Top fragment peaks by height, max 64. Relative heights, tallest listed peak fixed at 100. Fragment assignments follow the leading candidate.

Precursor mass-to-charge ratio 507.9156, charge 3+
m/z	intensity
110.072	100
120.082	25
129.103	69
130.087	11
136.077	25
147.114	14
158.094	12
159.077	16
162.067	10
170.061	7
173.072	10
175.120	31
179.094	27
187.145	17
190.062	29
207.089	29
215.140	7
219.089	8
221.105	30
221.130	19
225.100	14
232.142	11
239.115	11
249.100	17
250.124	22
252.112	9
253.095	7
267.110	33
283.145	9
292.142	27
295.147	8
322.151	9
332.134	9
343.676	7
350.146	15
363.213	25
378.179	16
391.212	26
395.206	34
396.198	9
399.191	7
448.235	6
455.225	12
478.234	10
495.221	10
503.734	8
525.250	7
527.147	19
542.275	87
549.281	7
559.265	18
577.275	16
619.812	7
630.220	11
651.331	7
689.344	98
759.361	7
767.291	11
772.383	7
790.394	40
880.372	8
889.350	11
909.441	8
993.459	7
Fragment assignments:
ion	m/z
y1 +R	175.120
y2 +G	232.142
y3 +Y	395.206
y4 +F	542.275
y5 +F	689.344
y6 +T	790.394
b2 +[+42.0106]-SH	267.110
y1-NH3	158.094
y3-NH3	378.179
y4-NH3	525.250
y6-H2O	772.383
y7-H2O	909.441
y7-H2O²⁺	455.225
b2-H2O	249.100
b3-H2O	350.146
b5-H2O	577.275
a2	239.115
int(TL-CO)	187.145
int(TL)	215.140
int(NH)	252.112
int(FF)	295.147
Imm-H	110.072
Imm-F	120.082
Imm-Y	136.077
Best hit: [+42.0106]-SHTLNHTFFYGR (0.99)
Mods: acetylation on the N-terminus | Elemental formula: C70H96N20O19 | Calculated mass: 1520.7161 Da | Precursor mass error: +5.8 ppm | Share of listed intensity explained: 52% | Bonds covered: 7 of 11 | Protein match: Zinc finger FYVE domain-containing protein 1 (ZFYVE1, Q9HBF4) | Organism: Homo sapiens

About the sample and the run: Species: Homo sapiens. Proteins were subjected to digestion with trypsin. Acquired with HCD fragmentation.